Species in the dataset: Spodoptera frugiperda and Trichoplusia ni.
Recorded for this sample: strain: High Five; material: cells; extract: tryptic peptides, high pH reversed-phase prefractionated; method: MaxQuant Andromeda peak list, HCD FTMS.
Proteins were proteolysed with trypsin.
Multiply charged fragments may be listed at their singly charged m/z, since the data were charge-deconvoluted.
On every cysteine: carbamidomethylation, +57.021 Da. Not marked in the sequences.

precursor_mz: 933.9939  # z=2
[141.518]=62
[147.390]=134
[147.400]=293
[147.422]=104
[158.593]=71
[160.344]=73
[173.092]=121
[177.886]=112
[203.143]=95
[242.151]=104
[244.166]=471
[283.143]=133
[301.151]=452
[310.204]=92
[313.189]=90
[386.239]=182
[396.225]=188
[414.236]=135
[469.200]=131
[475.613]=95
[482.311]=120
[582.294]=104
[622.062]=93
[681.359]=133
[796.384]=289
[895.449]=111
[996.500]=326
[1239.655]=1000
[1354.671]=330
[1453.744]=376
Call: TAAGIVDPANGEIVVTDPK
Confidence in the match: 0.90
Could also be: none found
Formula: C81H135N21O29
Monoisotopic mass: 1865.9735 Da
Explained intensity: 59%
Bonds covered: 6 of 18
Protein's organism: Trichoplusia ni
Observed mass: 1865.973 Da
Order not fixed by the main ion series: T1-A2, A3-G4, P8-D17, P18-K19
Annotated peaks:
- 1239.655: y12
- 244.166: y2
- 301.151: b4
- 1453.744: y14
- 1354.671: y13
- 396.225: b5-H2O
- 386.239: a5
- 414.236: b5
- 283.143: b4-H2O
- 173.092: b2
- 242.151: internal-AGI
- 313.189: internal-AAGI